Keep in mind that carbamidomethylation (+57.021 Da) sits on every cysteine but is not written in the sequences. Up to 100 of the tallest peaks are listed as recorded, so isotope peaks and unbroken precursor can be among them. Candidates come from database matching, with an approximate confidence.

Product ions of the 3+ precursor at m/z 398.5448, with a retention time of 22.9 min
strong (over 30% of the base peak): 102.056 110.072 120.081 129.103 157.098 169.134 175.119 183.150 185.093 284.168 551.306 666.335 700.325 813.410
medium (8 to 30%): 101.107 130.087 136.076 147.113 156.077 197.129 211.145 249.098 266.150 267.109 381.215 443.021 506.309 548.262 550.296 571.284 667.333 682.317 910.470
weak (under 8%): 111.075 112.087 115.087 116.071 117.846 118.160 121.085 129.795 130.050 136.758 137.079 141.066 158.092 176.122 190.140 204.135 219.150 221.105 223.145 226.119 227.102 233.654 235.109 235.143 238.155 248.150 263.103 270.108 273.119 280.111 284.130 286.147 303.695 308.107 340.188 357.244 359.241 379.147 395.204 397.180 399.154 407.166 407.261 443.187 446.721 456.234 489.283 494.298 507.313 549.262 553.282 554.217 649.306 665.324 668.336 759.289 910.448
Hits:
1. SPVPIEGTEHK (confidence 99%)
Modified residues: none; Error: +3.2 ppm; Bond coverage: 7 of 10; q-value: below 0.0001; Measured neutral mass: 1192.613 Da; Residues whose order the peaks leave open: S1-P2, G7-E9
Peak annotations:
immonium K 101.107
immonium E 102.056
immonium H 110.072
immonium H iso1 111.075
y1-H2O 129.103
y1-NH3 130.087
y1 147.113
a2 157.098
b2 185.093
b3-H2O 266.150
y2 284.168
y5^2 286.147
internal PIE 340.188
b4 381.215
y3-H2O 395.204
b5 494.298
y5-H2O 553.282
y5 571.284
y6-H2O 682.317
y6 700.325
y7 813.410
b9 910.448
y8 910.470

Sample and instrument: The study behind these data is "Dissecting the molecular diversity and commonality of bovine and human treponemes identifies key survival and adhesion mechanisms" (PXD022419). Conditions of this sample: material: cell pellet. Proteins were proteolysed with trypsin. The peptides were measured on Q Exactive.